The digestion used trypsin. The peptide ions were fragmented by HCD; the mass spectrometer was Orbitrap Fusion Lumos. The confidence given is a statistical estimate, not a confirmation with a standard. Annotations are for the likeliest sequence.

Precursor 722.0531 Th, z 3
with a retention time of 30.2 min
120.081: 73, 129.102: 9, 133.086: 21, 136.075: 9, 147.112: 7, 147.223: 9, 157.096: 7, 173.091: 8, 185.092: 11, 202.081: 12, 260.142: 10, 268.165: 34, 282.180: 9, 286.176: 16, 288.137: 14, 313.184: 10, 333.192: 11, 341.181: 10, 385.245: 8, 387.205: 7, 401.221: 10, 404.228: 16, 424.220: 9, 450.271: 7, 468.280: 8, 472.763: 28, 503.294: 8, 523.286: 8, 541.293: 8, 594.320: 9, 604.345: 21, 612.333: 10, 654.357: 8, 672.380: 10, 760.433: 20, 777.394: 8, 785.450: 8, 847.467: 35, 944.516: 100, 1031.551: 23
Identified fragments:
y1 +K	147.112
y2 +W	333.192
y3 +A	404.228
y4 +V	503.294
y5 +T	604.345
y7 +GV	760.433
y8 +S	847.467
y9 +P	944.516
y9 2+	472.763
y10 +S	1031.551
b2 +AT	173.091
b3 +L	286.176
b4 +V	385.245
b6 +C[+71.0371]L	672.380
b7 +I	785.450
y1-H2O	129.102
y3-NH3	387.205
b3-H2O	268.165
b6-H2O	654.357
GV internal	157.096
SP internal	185.092
SN internal	202.081
C[+71.0371]L-CO internal	260.142
C[+71.0371]L internal	288.137
PSGV internal	341.181
C[+71.0371]LI internal	401.221
PSGVTV internal	541.293
immonium F	120.081
Sequence: ATLVC[+71.0371]LISNFSPSGVTVAWK - 75%
Precursor neutral mass: 2163.137 Da